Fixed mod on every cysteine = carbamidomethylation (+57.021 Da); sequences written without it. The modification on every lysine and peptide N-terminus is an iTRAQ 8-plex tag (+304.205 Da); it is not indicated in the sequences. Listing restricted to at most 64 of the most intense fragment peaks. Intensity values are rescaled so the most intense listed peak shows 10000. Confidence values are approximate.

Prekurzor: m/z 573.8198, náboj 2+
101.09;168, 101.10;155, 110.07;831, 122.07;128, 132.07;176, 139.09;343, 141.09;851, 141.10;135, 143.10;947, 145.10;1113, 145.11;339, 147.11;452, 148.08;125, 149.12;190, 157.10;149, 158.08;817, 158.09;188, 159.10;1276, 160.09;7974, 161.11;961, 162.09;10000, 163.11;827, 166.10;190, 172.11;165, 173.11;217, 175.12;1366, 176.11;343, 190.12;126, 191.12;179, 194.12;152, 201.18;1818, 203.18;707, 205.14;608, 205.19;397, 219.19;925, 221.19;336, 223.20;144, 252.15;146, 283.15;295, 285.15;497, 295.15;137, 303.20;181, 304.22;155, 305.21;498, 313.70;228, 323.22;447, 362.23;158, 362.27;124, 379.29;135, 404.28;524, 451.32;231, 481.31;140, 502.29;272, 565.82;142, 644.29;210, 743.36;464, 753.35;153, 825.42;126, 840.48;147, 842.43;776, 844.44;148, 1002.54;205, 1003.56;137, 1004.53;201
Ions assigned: {"175.12": "y1 +R", "644.29": "y5", "743.36": "y6 +V", "404.28": "b1 +V", "158.09": "y1-NH3", "295.15": "y2-NH3", "110.07": "Imm-H"}
Proposed sequence: VVTCAHR
Reliability: 0.85
Mods: only the fixed ones | Elemental formula: C41[13C]7H83N16[15N]O13S | Calculated mass: 1145.6282 Da | Precursor error: -2.8 ppm | Backbone bonds with an ion: 3 of 6 | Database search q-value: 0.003 | Source protein: Integrin alpha-6 (ITGA6, P23229) | Taxon: Homo sapiens

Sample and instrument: Organism of origin: Homo sapiens. Recorded for this sample: material: uterosacral ligament connective tissue. Protease for the digest: trypsin. Mass spectrometer used: Q Exactive.